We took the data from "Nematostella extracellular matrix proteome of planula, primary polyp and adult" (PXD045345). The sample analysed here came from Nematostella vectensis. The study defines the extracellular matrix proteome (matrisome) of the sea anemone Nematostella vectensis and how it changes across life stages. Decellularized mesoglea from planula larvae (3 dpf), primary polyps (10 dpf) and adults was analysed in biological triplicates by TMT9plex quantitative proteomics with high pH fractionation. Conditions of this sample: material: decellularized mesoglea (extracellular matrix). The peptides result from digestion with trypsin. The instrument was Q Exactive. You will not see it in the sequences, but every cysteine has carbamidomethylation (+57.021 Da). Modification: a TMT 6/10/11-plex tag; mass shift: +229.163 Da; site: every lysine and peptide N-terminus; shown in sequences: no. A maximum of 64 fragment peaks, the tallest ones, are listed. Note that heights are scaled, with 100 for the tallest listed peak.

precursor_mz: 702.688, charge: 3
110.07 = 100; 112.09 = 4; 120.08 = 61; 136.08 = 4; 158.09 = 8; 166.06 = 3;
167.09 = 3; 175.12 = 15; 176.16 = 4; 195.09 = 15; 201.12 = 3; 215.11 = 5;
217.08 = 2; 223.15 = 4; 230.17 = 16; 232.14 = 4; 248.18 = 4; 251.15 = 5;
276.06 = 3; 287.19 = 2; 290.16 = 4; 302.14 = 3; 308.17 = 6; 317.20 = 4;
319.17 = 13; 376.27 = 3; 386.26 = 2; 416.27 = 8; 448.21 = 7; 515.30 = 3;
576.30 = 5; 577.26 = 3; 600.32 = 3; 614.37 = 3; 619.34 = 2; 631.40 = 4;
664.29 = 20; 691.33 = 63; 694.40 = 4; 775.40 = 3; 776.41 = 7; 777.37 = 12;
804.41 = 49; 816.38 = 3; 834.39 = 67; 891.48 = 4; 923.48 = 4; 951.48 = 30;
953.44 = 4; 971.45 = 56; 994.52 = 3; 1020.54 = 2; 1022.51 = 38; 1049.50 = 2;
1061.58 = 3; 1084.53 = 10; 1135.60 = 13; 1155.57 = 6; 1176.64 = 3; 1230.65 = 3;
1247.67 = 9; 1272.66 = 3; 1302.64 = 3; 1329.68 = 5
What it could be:
  SVCDIFALHGISEESGR (very strong)
Modified residues: only the fixed ones
Bonds covered: 16 of 16
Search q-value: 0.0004
Stretches of unproven order: none
Labelled peaks: H immonium = 110.07 | R-NH3 immonium = 112.09 | F immonium = 120.08 | y1-NH3+ = 158.09 | int HG-CO = 167.09 | y1+ = 175.12 | int HG = 195.09 | int IS = 201.12 | y2-NH3+ = 215.11 | int SE = 217.08 | int LH-CO = 223.15 | intact tag = 230.17 | y2+ = 232.14 | int LH = 251.15 | int CD = 276.06 | y3-NH3+ = 302.14 | int LHG = 308.17 | b1+ = 317.20 | y3+ = 319.17 | b2+ = 416.27 | y4+ = 448.21 | b3+ = 576.30 | y5+ = 577.26 | y6+ = 664.29 | b4+ = 691.33 | a5+ = 776.41 | y7+ = 777.37 | b5+ = 804.41 | y8-H2O+ = 816.38 | y8+ = 834.39 | a6+ = 923.48 | b6+ = 951.48 | y9-H2O+ = 953.44 | y9+ = 971.45 | a7+ = 994.52 | b7+ = 1022.51 | y10+ = 1084.53 | b8+ = 1135.60 | y11+ = 1155.57 | b9+ = 1272.66 | y12+ = 1302.64 | b10+ = 1329.68